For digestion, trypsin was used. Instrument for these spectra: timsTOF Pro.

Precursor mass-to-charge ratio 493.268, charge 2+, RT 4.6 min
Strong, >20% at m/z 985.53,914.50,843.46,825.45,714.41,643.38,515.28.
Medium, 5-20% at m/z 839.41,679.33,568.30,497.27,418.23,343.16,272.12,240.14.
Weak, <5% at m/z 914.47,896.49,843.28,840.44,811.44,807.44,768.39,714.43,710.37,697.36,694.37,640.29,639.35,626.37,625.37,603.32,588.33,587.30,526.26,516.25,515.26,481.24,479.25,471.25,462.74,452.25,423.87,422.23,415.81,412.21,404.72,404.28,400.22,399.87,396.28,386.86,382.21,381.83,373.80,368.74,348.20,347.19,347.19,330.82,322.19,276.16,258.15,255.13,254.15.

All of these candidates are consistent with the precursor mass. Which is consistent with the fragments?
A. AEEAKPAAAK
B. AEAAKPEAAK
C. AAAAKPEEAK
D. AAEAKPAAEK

AAEAKPAAEK (D). Count of matched b and y ions: 4 for A, 14 for B, 7 for C and 18 for D.

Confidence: 0.99
Labelled peaks: precursor 985.53, y(5) 515.28, y(7) 714.41, y(8)-H2O 825.45, y(9) 914.50, y(6) 643.38, y(8) 843.46, y(5)-H2O 497.27, b(3) 272.12, b(6) 568.30, y(4) 418.23, b(4) 343.16, internal PAA 240.14, b(9) 839.41, b(8) 710.37, y(6)++ 322.19, b(8)-NH3++ 347.19, y(5)++ 258.15, y(3) 347.19, b(7) 639.35, y(2) 276.16, y(8)++ 422.23, y(4)-H2O 400.22, y(6)-H2O 625.37, b(5) 471.25, y(9)-H2O 896.49